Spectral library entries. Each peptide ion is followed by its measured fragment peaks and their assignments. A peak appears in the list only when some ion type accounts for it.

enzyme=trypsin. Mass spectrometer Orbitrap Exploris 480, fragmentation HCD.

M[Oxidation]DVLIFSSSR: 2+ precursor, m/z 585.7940
120.081	98	imm. F
175.119	36	y1
263.070	65	b2
362.138	93	b3
583.283	81	y5
696.366	78	y6
809.452	100	y7
908.516	32	y8
Est. probability: 99%